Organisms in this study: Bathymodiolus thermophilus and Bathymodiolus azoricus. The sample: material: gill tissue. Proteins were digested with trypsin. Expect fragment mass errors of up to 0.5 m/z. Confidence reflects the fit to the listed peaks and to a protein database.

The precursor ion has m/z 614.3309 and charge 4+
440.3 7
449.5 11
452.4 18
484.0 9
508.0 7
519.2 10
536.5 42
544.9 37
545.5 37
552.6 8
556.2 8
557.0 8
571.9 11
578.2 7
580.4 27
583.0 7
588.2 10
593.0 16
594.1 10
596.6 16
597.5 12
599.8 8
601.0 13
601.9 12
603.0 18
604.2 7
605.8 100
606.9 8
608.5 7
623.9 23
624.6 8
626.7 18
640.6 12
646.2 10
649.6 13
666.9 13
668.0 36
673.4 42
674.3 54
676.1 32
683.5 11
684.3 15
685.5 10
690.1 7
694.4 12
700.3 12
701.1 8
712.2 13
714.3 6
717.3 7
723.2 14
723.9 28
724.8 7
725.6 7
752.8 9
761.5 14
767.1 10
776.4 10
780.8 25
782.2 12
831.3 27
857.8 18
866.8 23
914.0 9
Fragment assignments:
y10²⁺: 545.5
b17²⁺: 776.4
b15-H2O²⁺: 674.3
b15²⁺ or b8: 683.5
Leading candidate: IGVGEAVGVIAAQSIGEPGTQLTMR
Probability correct: 0.90
Formula: C105H180N30O35S; Error: -0.1 ppm; Bond coverage: 2 of 24; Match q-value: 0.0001; Neutral mass: 2453.294 Da